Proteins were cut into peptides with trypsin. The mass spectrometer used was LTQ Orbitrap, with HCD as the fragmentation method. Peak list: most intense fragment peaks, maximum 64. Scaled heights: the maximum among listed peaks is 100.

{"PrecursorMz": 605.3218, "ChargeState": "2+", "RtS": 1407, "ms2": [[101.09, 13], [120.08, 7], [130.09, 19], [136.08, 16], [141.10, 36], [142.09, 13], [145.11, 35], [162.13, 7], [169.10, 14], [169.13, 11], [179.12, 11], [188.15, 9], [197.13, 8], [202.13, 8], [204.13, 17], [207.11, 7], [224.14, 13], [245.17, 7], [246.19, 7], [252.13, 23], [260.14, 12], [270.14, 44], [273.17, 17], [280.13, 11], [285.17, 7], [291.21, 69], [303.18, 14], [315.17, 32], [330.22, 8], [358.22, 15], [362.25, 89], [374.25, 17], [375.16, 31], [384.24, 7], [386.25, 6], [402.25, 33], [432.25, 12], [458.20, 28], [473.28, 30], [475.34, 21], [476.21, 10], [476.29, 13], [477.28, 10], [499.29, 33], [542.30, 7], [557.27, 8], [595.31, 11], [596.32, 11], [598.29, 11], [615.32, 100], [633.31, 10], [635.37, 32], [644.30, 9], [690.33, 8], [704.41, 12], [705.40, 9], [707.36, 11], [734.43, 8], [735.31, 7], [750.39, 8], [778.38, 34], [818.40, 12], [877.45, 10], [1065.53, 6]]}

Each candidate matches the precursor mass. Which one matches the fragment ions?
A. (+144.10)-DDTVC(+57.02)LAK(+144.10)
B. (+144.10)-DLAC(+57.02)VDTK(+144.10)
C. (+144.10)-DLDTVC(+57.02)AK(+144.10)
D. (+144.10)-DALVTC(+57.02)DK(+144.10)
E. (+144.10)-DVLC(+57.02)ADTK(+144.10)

(+144.10)-DDTVC(+57.02)LAK(+144.10), labeled A. Tally of matched b and y ions: 9 for A, 3 for B, 3 for C, 2 for D and 3 for E.

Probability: 0.99
Assigned peaks:
- 362.25: y2
- 291.21: y1
- 145.11: cleaved tag
- 635.37: y4
- 375.16: b2
- 458.20: b3-H2O
- 475.34: y3
- 260.14: b1
- 596.32: parent-H2O++
- 476.21: b3
- 734.43: y5
- 557.27: b4-H2O
- 735.31: b5